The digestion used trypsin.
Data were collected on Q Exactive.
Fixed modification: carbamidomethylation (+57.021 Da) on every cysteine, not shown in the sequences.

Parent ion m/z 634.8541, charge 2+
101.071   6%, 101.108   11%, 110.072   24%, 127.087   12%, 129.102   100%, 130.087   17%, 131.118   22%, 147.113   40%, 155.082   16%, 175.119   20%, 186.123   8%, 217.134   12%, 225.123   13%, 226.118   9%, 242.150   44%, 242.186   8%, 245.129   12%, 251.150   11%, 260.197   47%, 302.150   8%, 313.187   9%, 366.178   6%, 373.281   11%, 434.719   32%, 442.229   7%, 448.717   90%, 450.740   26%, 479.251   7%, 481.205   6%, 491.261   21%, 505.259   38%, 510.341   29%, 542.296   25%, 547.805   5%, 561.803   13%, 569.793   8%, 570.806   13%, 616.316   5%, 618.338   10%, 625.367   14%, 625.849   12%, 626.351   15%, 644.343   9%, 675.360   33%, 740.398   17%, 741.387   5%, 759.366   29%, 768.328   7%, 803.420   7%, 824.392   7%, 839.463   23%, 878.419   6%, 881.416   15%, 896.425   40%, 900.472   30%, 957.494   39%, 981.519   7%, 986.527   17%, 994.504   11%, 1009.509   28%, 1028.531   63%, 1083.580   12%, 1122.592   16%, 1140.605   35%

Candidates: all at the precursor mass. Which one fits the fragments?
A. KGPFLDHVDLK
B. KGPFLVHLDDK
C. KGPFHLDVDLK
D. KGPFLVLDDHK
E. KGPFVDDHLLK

Pick E, KGPFVDDHLLK.

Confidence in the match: secure
Peak annotations: y1 at 147.113, y2 at 260.197, y3 at 373.281, y4 at 510.341, y5 at 625.367, y5++ at 313.187, y6 at 740.398, y7 at 839.463, y8 at 986.527, y9 at 1083.580, y9++ at 542.296, y10 at 1140.605, y10++ at 570.806, b2 at 186.123, b6 at 644.343, b7 at 759.366, b8 at 896.425, b8++ at 448.717, b9 at 1009.509, b9++ at 505.259, b10 at 1122.592, b10++ at 561.803, y1-H2O at 129.102, y1-NH3 at 130.087, y2-H2O at 242.186, b8-H2O at 878.419, a1 at 101.108, a9 at 981.519, precursor-H2O++ at 625.849, internal GP-CO at 127.087, internal GP at 155.082, internal PF-CO at 217.134, internal PF at 245.129, internal HL at 251.150, internal GPF at 302.150, internal DHL at 366.178, internal DDHL at 481.205, immonium H at 110.072, precursor-H2O++ M+1 at 626.351
Looks chimeric with: LQAGPQGGAIMAR (2+), giving y1 at 175.119, b2 at 242.150, y6 at 618.338, y7 at 675.360, y8 at 803.420, y9 at 900.472, y10 at 957.494, y11 at 1028.531